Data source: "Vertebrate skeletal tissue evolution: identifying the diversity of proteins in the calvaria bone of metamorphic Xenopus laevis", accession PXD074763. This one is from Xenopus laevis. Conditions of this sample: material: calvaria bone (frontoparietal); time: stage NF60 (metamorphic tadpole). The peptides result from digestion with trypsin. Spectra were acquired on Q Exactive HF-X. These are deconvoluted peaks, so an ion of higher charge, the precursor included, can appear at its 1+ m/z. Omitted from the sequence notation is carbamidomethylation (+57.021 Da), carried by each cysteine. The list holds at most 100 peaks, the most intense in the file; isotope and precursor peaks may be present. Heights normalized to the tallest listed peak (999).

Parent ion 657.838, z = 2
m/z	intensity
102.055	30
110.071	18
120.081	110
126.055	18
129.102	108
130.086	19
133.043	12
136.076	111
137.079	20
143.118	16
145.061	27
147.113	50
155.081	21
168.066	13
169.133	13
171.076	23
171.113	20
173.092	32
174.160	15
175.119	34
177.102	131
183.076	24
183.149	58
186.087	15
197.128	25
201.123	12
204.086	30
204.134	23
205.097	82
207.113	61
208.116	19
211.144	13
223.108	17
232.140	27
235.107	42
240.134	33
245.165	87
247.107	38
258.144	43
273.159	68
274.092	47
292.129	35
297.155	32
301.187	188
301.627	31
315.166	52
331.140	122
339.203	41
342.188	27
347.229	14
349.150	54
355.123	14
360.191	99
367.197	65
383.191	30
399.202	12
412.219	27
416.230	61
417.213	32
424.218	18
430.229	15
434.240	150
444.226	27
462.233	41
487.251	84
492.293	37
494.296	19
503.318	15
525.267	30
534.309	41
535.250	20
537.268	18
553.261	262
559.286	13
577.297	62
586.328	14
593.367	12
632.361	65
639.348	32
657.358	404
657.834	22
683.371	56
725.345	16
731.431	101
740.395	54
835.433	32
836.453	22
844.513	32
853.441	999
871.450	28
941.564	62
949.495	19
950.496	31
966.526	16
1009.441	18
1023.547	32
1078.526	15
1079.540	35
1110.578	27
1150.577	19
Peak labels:
- y1, 147.11
- y2, 204.13
- y3, 301.19
- y4, 430.23
- y5, 487.25
- y7, 683.37
- y7^2, 342.19
- y8, 740.40
- y9, 853.44
- y10, 966.53
- y11, 1023.55
- y12, 1110.58
- b2, 205.10
- b3, 292.13
- b4, 349.15
- b5, 462.23
- y1-H2O, 129.10
- y1-NH3, 130.09
- y4-H2O, 412.22
- y9-H2O, 835.43
- y10-NH3, 949.50
- b4-H2O, 331.14
- b5-H2O, 444.23
- a2, 177.10
- a5, 434.24
- prec^2, 657.83
- int. GL-CO, 143.12
- int. SG, 145.06
- int. GP, 155.08
- int. PV-CO, 169.13
- int. P[Oxidation]G, 171.08
- int. GL, 171.11
- int. PV, 197.13
- int. FS-CO, 207.11
- int. FS, 235.11
- int. SGL-H2O, 240.13
- int. SGL, 258.14
- int. P[Oxidation]GPV, 367.20
- int. PVGE, 383.19
- int. P[Oxidation]GPVG, 424.22
- int. PVGEPG, 537.27
- int. P[Oxidation]GPVGE, 553.26
- imm. E, 102.06
- imm. F, 120.08
- int. FS-CO 13C, 208.12
Proposed sequence: GFSGLP[Oxidation]GPVGEPGK, probability 75% / something else, probability 25%